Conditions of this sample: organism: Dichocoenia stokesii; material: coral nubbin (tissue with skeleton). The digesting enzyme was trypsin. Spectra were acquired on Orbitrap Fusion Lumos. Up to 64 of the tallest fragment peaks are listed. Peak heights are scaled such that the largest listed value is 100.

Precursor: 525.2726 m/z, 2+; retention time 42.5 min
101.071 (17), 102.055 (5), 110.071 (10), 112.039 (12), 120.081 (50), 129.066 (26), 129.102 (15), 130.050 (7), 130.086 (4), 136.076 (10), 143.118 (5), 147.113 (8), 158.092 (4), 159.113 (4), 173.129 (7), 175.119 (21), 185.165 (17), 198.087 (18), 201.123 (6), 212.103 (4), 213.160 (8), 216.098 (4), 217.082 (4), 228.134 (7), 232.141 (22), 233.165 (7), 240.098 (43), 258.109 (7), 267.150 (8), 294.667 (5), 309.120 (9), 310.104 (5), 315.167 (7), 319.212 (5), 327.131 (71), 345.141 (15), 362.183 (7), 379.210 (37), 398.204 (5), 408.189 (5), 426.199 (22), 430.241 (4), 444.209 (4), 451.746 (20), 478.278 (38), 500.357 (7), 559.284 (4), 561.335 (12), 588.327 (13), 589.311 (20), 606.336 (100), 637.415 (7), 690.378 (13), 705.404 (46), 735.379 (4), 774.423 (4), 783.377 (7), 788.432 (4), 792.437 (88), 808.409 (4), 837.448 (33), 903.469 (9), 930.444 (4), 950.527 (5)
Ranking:
- (+42.01)-SQSVQVFGR (99%)
Mods: acetylation on the N-terminus | Calculated mass: 1048.5302 Da | Mass error: +0.5 ppm | Backbone bonds with an ion: 8 of 8 | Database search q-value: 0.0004 | Order not fixed by the main ion series: none
Fragment matches: 606.336 y5 | 792.437 y7 | 327.131 b3-H2O | 120.081 Imm-F | 705.404 y6 | 240.098 b2-H2O | 478.278 y4 | 379.210 y3 | 426.199 b4-H2O | 232.141 y2 | 175.119 y1 | 451.746 y8-H2O²⁺ | 589.311 y5-NH3 | 198.087 internal QS-H2O | 101.071 Imm-Q | 345.141 b3 | 903.469 y8-NH3 | 258.109 b2 | 315.167 internal QSV | 130.050 b1 | 228.134 internal VQ | 362.183 y3-NH3 | 102.055 a1 | 774.423 y7-H2O | 158.092 y1-NH3 | 444.209 b4 | 216.098 internal QS